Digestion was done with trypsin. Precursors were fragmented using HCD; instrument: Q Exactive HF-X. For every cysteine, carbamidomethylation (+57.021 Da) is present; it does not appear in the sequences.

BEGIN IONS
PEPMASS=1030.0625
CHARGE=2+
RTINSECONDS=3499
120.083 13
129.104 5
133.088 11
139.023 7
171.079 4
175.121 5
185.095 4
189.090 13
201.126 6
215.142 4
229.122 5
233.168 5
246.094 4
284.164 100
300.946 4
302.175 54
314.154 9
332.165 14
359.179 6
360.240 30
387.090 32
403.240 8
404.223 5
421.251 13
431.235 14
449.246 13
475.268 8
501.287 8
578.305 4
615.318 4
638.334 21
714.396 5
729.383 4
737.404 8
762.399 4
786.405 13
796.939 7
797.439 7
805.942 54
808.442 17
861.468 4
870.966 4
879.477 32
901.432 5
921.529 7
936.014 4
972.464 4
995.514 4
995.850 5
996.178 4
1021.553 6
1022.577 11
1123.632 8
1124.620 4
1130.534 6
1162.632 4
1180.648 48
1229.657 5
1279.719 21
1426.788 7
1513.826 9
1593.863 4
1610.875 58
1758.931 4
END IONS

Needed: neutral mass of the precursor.
2058.110 Da; that is (m/z − 1.00728) times 2.

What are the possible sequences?
STIFPSFVGTTIAVYDGRK (high, 99%)

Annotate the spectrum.
y3 360.240
y4 475.268
y5 638.334
y6 737.404
y7 808.442
y8 921.529
y9 1022.577
y10 1123.632
y11 1180.648
y12 1279.719
y13 1426.788
y14 1513.826
y15 1610.875
y15^2 805.942
y17^2 936.014
b2 189.090
b3 302.175
b4 449.246
b8 879.477
y1-18 129.104
y11-18 1162.632
y15-18^2 796.939
y16-17^2 870.966
b2-18 171.079
b3-18 284.164
b4-18 431.235
b6-18 615.318
b7-18 762.399
b8-18 861.468
a4 421.251
precursor-17^2 1021.553
PS internal 185.095
TI internal 215.142
FPS-18 internal 314.154
FPS internal 332.165
Imm-F 120.083
y15-18^2 13C 797.439

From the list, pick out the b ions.
b2, b3, b4 and b8.

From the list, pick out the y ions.
y3, y4, y5, y6, y7, y8, y9, y10, y11, y12, y13, y14, y15 and y17.